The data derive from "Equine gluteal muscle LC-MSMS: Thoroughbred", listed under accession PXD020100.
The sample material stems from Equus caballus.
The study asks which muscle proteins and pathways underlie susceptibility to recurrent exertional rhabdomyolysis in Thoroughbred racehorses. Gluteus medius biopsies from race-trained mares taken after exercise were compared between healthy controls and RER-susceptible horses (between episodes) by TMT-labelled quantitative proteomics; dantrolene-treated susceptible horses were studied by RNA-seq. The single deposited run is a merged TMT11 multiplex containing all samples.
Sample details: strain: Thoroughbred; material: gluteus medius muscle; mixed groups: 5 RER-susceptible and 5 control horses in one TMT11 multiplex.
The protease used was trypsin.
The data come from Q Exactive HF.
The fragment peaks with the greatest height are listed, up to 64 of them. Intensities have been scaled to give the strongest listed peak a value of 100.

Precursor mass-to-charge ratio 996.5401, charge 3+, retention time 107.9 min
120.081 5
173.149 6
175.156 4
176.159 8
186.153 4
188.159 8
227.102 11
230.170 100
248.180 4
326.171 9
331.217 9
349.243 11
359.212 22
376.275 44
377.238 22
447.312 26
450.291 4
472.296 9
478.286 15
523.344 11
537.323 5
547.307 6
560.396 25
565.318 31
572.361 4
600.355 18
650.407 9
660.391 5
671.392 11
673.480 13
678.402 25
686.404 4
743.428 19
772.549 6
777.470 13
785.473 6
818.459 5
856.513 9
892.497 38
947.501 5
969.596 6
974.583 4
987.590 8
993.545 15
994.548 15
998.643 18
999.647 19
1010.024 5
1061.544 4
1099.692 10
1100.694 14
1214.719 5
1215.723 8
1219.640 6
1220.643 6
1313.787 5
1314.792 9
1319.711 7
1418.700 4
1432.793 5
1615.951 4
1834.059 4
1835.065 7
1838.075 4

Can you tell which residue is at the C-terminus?
Lysine, i.e. K.

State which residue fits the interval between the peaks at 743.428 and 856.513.
It works out to 113.085, which fits leucine or isoleucine (L/I) (residue mass 113.084).

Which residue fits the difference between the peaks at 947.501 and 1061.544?
gap=114.043; residue=asparagine (N); residue mass=114.043

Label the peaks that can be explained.
376.275: y1, 523.344: y2, 686.404: y3, 743.428: y4, 856.513: y5, 969.596: y6, 785.473: y9 2+, 359.212: b1, 472.296: b2, 600.355: b3, 671.392: b4, 818.459: b5, 947.501: b6, 1061.544: b7, 1418.700: b10, 1010.024: b13 2+, 331.217: a1, 572.361: a3, 120.081: imm. F, 230.170: whole tag

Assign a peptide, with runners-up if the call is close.
* [TMT6plex]-ELQAFENLEDENK[TMT6plex]LIGYFK[TMT6plex], confident, 99%
Likely interfering peptide: [TMT6plex]-FTSIVDTPEVILAK[TMT6plex] (2+), giving 447.312: y2, 478.286: b2, 560.396: y3, 565.318: b3, 673.480: y4, 678.402: b4, 772.549: y5, 777.470: b5, 892.497: b6, 993.545: b7, 998.643: y7, 1099.692: y8, 1214.719: y9, 1219.640: b9, 1313.787: y10